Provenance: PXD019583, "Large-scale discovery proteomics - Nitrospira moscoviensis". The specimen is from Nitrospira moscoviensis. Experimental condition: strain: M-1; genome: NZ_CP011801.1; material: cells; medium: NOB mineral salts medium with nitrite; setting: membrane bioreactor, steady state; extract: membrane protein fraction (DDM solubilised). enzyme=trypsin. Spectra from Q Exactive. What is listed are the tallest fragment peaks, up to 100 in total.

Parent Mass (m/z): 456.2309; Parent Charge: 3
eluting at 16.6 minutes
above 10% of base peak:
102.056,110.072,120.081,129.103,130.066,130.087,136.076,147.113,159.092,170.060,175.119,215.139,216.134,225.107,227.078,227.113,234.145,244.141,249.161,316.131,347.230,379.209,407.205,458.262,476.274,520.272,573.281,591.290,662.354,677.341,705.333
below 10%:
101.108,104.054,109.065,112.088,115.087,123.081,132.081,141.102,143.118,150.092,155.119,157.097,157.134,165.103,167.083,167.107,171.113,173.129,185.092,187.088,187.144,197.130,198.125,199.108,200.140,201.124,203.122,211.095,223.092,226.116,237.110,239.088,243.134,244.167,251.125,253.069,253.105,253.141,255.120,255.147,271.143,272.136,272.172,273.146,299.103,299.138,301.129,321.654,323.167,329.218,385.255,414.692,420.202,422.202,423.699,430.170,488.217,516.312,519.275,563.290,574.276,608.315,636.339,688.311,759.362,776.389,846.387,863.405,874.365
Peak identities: Imm-W (159.092) | y(1)-18 (129.103) | b(3) (407.205) | y(2) (234.145) | y(1) (147.113) | b(2) (244.141) | Imm-Y (136.076) | y(3) (347.230) | y(1)-17 (130.087) | b(2)-17 (227.113) | b(6) (705.333) | y(4) (476.274) | b(5)-18 (573.281) | b(5) (591.290) | y(2)-18 (216.134) | a(3) (379.209) | y(4)-18 (458.262) | y(5) (662.354) | internal WE (316.131) | internal EL-28 (215.139) | a(6) (677.341) | Imm-E (102.056) | internal NW (301.129) | y(5)-17^2 (323.167) | internal PSN (299.138) | internal LS (201.124) | internal PS (185.092) | y(6)-17 (759.362) | internal LS-28 (173.129) | internal NWE (430.170) | Imm-K (101.108) | Imm-R-17 (112.088) | internal PS-28 (157.097) | internal EL (243.134) | y(3)-18 (329.218) | internal PS-18 (167.083) | b(6)-17 (688.311) | y(6) (776.389)
Call: SRYPSNWELSK, probability 99%
Calculated mass: 1365.6677 Da; Bond coverage: 8 of 10; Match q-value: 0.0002; Species: Nitrospira moscoviensis; Neutral mass: 1365.671 Da; Order not fixed by the main ion series: S1-R2, P4-S5